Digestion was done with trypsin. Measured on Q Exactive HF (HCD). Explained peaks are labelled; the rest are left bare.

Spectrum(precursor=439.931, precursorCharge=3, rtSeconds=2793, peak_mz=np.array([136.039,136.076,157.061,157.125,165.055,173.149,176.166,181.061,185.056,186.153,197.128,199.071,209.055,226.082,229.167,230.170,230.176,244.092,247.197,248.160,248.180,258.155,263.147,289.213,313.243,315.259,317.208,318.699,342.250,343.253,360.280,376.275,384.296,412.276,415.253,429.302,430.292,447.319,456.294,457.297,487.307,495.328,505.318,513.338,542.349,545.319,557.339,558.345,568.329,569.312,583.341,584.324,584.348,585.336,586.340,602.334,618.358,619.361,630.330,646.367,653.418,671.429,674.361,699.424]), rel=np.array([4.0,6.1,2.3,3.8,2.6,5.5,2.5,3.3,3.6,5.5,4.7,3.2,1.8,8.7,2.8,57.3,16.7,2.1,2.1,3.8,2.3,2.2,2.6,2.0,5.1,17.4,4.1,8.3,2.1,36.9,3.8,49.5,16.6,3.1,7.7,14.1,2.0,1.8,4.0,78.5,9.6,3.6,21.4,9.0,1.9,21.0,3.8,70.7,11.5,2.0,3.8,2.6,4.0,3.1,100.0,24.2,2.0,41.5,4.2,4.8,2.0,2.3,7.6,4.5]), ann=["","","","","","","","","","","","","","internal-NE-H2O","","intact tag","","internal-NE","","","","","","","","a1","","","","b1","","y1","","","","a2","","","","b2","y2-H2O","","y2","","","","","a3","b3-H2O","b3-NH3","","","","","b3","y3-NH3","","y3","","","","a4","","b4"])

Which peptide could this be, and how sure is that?
[TMT6plex]-LNEINEK[TMT6plex]
Confidence in the match: almost certain

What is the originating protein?
Carbamoyl-phosphate synthase [ammonia], mitochondrial (CPS1, P31327), residues 554 to 560.